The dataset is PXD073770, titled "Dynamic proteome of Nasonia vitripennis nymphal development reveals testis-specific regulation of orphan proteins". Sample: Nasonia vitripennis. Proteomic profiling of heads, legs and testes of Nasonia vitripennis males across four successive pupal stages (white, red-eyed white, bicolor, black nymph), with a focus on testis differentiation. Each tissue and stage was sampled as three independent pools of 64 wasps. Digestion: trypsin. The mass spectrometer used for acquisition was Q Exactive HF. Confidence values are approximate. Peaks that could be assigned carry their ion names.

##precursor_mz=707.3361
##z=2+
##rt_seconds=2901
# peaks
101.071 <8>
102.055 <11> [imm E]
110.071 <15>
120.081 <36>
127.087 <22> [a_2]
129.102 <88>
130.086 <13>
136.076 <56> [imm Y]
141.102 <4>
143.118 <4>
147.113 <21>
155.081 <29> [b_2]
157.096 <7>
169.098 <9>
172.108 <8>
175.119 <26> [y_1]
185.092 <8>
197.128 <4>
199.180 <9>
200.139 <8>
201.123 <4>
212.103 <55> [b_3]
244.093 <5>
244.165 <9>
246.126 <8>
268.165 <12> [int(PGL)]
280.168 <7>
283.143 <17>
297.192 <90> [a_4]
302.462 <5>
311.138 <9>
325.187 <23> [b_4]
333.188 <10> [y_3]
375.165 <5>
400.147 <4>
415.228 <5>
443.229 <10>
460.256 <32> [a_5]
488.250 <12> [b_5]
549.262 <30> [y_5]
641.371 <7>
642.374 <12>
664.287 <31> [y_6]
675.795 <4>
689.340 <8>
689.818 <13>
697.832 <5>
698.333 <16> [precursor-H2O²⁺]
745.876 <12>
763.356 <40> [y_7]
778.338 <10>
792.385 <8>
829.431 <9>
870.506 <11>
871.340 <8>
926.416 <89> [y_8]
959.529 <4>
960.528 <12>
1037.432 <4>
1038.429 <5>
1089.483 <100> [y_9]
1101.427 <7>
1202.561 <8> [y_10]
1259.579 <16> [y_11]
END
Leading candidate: GPGLYYVDSEGTR [99%]
Monoisotopic mass: 1412.6572 Da
Backbone bonds with an ion: 9 of 12
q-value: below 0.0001
Species: Nasonia vitripennis
Observed mass: 1412.658 Da
Order not fixed by the main ion series: G1-P2, S9-E10, G11-T12